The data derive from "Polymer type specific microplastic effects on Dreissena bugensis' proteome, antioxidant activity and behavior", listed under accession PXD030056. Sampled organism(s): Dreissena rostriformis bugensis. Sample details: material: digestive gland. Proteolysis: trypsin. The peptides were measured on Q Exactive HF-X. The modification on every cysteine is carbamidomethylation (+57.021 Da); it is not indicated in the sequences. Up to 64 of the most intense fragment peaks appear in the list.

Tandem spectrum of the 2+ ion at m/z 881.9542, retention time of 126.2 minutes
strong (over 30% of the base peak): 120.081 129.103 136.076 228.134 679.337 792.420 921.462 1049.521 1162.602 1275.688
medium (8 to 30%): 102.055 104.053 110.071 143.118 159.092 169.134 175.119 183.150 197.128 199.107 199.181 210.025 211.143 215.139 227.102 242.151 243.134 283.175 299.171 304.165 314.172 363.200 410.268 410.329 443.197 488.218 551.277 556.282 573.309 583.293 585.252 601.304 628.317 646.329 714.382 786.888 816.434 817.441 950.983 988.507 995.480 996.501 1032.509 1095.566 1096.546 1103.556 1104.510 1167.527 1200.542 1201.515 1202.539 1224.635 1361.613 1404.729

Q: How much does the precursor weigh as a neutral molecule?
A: 1761.894 Da, calculated as (m/z − 1.00728) × 2.

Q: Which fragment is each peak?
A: y9 (1049.521), y10 (1162.602), y8 (921.462), y11 (1275.688), y6 (679.337), b3 (228.134), y7 (792.420), b6 (601.304), y1 (175.119), int(EL) (243.134), b5 (488.218), y5 (551.277), y12 (1404.729), int(EL-CO) (215.139), imm. M (104.053), a2 (143.118), a6 (573.309), imm. E (102.055), b7 (714.382), int(LQ) (242.151), y3 (363.200), b6-H2O (583.293)

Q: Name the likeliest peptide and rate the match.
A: LGGMELLQEIQTSSTR [very strong]

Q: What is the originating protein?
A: EDR1/CTR1/ARMC3-like peptidase-like domain-containing protein (DPMN_113434, A0A9D4KHI2, Dreissena polymorpha), residues 574 to 589.

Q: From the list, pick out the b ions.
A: b3, b5, b6 and b7.

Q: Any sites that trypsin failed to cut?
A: Zero.